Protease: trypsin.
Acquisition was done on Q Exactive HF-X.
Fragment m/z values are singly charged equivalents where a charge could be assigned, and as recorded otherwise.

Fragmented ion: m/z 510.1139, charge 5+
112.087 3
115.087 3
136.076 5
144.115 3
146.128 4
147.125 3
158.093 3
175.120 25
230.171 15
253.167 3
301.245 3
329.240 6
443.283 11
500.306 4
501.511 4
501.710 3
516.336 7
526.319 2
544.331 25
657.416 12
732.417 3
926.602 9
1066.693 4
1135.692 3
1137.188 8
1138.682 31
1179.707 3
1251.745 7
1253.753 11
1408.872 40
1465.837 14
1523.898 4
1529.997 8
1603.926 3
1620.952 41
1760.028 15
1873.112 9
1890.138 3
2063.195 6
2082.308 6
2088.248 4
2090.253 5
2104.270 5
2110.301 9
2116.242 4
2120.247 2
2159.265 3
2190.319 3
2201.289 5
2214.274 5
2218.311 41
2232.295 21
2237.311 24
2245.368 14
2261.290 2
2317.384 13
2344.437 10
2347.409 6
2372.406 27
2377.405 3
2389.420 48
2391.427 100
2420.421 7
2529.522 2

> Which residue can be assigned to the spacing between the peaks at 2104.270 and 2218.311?
The spacing comes out at 114.041. That corresponds to asparagine (N), residue mass 114.043.

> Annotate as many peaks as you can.
175.120 [y1 +R], 1408.872 [y8], 1523.898 [y9 +D], 1620.952 [y10 +P], 1890.138 [y12 +IR], 2104.270 [y14 +TL], 2218.311 [y15 +N], 329.240 [b1 +(tmt)-V], 443.283 [b2 +N], 544.331 [b3 +T], 657.416 [b4 +L], 926.602 [b6 +IR], 1138.682 [b8 +PD], 2110.301 [b13], 1137.188 [b14 2+ +Y], 158.093 [y1-NH3], 1603.926 [y10-NH3], 1760.028 [y11-NH3], 1873.112 [y12-NH3], 2201.289 [y15-NH3], 526.319 [b3-H2O], 301.245 [a1], 516.336 [a3], 2082.308 [a13], 112.087 [immonium R-NH3], 136.076 [immonium Y], 230.171 [cleaved tag]

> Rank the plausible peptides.
1) (tmt)-VNTLIRPDGEK(tmt)K(tmt)AYVR - 99%

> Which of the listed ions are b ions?
b1, b2, b3, b4, b6, b8, b13 and b14.

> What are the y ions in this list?
y1, y8, y9, y10, y12, y14 and y15.